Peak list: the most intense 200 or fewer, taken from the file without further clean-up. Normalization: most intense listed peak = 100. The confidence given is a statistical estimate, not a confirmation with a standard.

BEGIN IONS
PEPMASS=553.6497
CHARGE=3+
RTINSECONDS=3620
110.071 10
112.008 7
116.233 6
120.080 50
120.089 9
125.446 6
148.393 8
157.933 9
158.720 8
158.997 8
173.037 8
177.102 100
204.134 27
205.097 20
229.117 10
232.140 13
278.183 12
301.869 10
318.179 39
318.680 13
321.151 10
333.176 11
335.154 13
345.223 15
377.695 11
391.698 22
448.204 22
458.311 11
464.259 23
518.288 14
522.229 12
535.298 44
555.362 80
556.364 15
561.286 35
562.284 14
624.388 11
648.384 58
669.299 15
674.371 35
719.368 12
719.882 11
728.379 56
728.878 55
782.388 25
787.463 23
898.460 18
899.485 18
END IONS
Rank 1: HLNVAIIDNNPLLGR
Conf.: 99%
Modified residues: none; Theoretical neutral mass: 1657.9264 Da; Precursor error: +0.5 ppm; Intensity explained: 28%; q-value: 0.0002; Neutral mass: 1657.927 Da
Assignments:
232.140	y2+
345.223	y3+
458.311	y4+
555.362	y5+
278.183	y5++
898.460	y8+
464.259	b4+
535.298	b5+
648.384	b6+
110.071	immonium H
556.364	y5+ M+1
Probably co-isolated: GFPGTHEFLLLDEGK (3+, m/z 553.95): y2+ 204.134, b2+ 205.097, y3+ 333.176, y4+ 448.204, y5+ 561.286, y6+ 674.371

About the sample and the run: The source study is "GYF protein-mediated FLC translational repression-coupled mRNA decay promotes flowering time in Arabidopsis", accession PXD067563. Source species: Arabidopsis thaliana. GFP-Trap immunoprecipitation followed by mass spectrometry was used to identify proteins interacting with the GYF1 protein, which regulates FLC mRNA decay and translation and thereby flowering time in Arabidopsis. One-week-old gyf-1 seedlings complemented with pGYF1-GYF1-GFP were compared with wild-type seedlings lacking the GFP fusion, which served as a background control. Recorded for this sample: material: seedlings; time: 1 week old; genotype: gyf-1 complemented with pGYF1-GYF1-GFP; treatment: GFP-Trap pull-down; extract: GFP-Trap immunoprecipitate, on-bead digest. Digestion protease: trypsin. Mass spectrometer Orbitrap Eclipse, fragmentation HCD.